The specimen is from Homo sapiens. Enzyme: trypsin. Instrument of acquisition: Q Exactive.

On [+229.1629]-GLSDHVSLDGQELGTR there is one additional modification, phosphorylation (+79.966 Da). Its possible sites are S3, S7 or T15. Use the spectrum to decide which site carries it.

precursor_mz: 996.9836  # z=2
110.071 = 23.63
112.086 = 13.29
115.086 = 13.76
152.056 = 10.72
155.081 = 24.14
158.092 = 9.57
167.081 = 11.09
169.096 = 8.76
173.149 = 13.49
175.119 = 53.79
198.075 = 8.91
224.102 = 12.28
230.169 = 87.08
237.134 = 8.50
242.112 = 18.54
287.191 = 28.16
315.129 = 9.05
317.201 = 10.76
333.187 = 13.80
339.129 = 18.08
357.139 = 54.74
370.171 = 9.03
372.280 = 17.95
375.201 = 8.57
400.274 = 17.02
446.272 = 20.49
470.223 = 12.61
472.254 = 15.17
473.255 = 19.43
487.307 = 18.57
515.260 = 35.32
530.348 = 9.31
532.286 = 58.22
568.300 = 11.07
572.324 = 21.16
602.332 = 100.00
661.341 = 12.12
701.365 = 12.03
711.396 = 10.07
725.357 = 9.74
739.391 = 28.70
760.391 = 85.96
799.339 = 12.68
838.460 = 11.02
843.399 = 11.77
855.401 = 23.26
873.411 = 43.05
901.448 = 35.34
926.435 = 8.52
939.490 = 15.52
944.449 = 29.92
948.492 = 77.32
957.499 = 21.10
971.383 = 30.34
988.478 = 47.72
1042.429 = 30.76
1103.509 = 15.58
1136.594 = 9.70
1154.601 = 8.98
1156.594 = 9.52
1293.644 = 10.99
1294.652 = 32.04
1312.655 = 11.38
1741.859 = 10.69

The answer is S7, corresponding to [+229.1629]-GLSDHVS[+79.9663]LDGQELGTR. b3 at 487.307, b4 at 602.332 and b5 at 739.391: consistent with S7, not with S3. When tested against y3 at 333.187, y4 at 446.272 and y7 at 760.391, the placement at S7 holds and the placement at T15 does not.

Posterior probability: 0.99
Fragment matches:
y1	175.119
y3	333.187
y4	446.272
y7	760.391
b1	287.191
b2	400.274
b3	487.307
b4	602.332
b5	739.391
b6	838.460
y1-NH3	158.092
y11-H3PO4	1156.594
y12-H3PO4	1293.644
b9-H3PO4++	568.300
b12-H3PO4++	725.357
a2	372.280
a5	711.396
internal GQE	315.129
H immonium	110.071
R-NH3 immonium	112.086
tag ion	230.169